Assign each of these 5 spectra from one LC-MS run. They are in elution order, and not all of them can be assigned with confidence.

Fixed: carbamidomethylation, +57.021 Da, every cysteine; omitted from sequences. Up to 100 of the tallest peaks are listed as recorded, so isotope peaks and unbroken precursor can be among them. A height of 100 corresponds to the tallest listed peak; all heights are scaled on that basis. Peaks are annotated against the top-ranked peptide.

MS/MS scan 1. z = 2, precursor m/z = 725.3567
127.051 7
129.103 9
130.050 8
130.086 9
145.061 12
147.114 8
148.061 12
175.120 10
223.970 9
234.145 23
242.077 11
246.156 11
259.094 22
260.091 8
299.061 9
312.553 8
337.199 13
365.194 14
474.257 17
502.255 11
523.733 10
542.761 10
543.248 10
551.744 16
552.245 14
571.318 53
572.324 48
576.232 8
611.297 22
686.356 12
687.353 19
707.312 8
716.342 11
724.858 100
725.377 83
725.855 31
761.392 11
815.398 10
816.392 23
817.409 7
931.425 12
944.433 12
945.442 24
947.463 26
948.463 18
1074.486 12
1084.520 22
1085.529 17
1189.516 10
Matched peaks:
147.114	y1
234.145	y2
761.392	y7
947.463	y8
1084.520	y9
542.761	y9 2+
611.297	y10 2+
365.194	b4
502.255	b5
931.425	b8
551.744	b10 2+
129.103	y1-H2O
130.086	y1-NH3
687.353	y12-H2O 2+
337.199	a4
474.257	a5
716.342	precursor-NH3 2+
724.858	precursor 2+
576.232	int HHWD
552.245	b10 2+ iso1
948.463	y8 iso1
1085.529	y9 iso1
Sequence: GAVHHWDQNGLSK picked at isotope +1 (confident)
Molecular formula: C63H93N21O19

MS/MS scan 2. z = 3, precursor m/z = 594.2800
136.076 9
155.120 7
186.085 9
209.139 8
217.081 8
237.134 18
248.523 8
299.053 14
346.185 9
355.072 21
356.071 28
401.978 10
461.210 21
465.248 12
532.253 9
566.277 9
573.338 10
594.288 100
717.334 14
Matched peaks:
346.185	y4
461.210	y5
532.253	y6
717.334	y8
217.081	b2
Sequence: TDSGFAGLTNVNAAN[Deamidated]GGGR picked at isotope +1 (possible)

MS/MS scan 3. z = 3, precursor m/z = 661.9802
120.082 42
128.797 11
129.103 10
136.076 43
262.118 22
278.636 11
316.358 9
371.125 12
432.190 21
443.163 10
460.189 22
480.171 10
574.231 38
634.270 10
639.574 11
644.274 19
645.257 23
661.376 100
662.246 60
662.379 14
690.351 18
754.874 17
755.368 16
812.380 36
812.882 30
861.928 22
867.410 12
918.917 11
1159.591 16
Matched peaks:
690.351	y12 2+
754.874	y13 2+
812.380	y14 2+
861.928	y15 2+
918.917	y16 2+
262.118	b2
120.082	Imm-F
812.882	y14 2+ iso1
Sequence: FNVDETAFTGAW[Dioxidation]GRPQR (unlikely)

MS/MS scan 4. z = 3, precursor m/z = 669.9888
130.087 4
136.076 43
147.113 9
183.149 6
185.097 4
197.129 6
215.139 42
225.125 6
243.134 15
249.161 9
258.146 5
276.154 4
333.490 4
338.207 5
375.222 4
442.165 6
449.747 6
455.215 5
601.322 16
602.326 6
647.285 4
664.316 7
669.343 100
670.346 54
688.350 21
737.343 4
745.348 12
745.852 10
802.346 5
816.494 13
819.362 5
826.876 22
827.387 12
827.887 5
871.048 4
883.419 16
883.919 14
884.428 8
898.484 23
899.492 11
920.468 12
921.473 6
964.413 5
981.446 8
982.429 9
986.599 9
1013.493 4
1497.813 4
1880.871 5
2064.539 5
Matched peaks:
147.113	y1
276.154	y2
375.222	y3
601.322	y5
688.350	y6
898.484	y8
449.747	y8 2+
745.348	y12 2+
826.876	y13 2+
883.419	y14 2+
243.134	b2
819.362	b6
982.429	b7
130.087	y1-NH3
258.146	y2-H2O
225.125	b2-H2O
338.207	b3-H2O
964.413	b7-H2O
215.139	a2
664.316	precursor-NH3 3+
455.215	int PEVE
136.076	Imm-Y
602.326	y5 iso1
745.852	y12 2+ iso1
883.919	y14 2+ iso1
884.428	y14 2+ iso2
899.492	y8 iso1
Sequence: ELLYYDYQPLSPEVEK + a sodium ion in place of a proton (+21.982 Da) (site open) (probable)

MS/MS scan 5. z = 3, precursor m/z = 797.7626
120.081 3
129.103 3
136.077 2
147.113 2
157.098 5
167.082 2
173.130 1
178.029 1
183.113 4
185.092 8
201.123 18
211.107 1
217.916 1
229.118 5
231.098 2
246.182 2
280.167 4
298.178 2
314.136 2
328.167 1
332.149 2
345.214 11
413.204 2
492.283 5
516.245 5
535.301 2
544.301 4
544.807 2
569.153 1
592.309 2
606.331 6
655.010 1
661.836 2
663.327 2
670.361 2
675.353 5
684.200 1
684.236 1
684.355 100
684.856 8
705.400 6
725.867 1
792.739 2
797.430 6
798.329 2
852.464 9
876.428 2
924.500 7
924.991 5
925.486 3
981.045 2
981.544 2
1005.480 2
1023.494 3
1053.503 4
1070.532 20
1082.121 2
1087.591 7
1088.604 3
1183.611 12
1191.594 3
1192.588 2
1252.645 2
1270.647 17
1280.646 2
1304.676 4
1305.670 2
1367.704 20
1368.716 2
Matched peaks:
147.113	y1
246.182	y2
1087.591	y11
924.500	y18 2+
981.045	y19 2+
231.098	b2
332.149	b3
544.301	b5
1191.594	b11
1304.676	b12
129.103	y1-H2O
535.301	y11-H2O 2+
314.136	b3-H2O
413.204	b4-H2O
981.544	y19 2+ iso1
1088.604	y11 iso1
1192.588	b11 iso1
1305.670	b12 iso1
Sequence: TETVLPENTLALPGTDLASSIVK and a sodium ion in place of a proton (+21.982 Da), position not fixed by the fragments (possible)

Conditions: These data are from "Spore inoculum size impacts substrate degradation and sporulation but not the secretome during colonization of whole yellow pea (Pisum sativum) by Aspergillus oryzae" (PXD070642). Species listed for the study: Lathyrus oleraceus and Aspergillus oryzae RIB40. The study asks how spore inoculum size affects solid-state fermentation of whole yellow pea by Aspergillus oryzae, grown for 7 days. Aqueous extracts of colonized peas from different inoculum sizes were compared by secretome proteomics, alongside enzyme assays, colonization, biomass loss and sporulation. The protease used was trypsin. Analysis was carried out on Orbitrap Exploris 480.